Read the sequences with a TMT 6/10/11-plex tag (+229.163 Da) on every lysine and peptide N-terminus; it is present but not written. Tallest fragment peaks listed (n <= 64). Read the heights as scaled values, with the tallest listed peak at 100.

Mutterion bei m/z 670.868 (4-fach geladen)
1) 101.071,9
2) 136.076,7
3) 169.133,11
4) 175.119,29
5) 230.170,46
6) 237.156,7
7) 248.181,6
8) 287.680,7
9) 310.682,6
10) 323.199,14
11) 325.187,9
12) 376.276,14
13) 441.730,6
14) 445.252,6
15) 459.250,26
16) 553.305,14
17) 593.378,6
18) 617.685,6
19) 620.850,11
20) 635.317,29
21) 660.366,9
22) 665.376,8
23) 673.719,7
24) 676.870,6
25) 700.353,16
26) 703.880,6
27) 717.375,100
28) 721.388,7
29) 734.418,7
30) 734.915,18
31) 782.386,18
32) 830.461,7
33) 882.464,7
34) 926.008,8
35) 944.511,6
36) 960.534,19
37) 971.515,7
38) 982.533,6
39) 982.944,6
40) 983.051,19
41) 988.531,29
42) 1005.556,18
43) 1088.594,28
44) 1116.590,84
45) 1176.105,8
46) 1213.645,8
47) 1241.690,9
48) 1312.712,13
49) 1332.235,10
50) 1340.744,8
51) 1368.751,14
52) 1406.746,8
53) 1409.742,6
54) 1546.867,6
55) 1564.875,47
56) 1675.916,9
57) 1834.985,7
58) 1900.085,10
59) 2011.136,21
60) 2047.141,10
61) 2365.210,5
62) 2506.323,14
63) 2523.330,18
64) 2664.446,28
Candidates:
1. SREDLSAQPVQTKFPAYER [99%]
Mods: only the fixed ones
Intensity explained: 62%
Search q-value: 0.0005
Protein: Tight junction protein 1 (TJP1, O97758)
Location: 616-634
Protein's organism: Canis lupus
Precursor neutral mass: 2679.443 Da
Stretches of unproven order: S1-R2, E3-D4, T12-K13, P15-E18
Marked peaks: 175.119 (y(1)); 635.317 (y(5)); 782.386 (y(6)); 620.850 (y(8) 2+); 1368.751 (y(9)); 734.418 (y(10) 2+); 1564.875 (y(11)); 926.008 (y(14) 2+); 237.156 (b(2) 2+); 717.375 (b(4)); 830.461 (b(5)); 459.250 (b(6) 2+); 988.531 (b(7)); 1116.590 (b(8)); 1213.645 (b(9)); 1312.712 (b(10)); 2506.323 (b(18)); 1546.867 (y(11)-H2O); 1675.916 (y(12)-NH3); 700.353 (b(4)-NH3); 960.534 (a(7)); 1088.594 (a(8)); 325.187 (internal-QPV); 101.071 (Q immonium); 136.076 (Y immonium); 230.170 (whole tag)

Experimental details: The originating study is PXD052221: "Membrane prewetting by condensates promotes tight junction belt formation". The sample was prepared from Canis lupus familiaris. The sample: strain: MDCK-II. Proteins were proteolysed with trypsin. Note that the instrument was Orbitrap Fusion Lumos.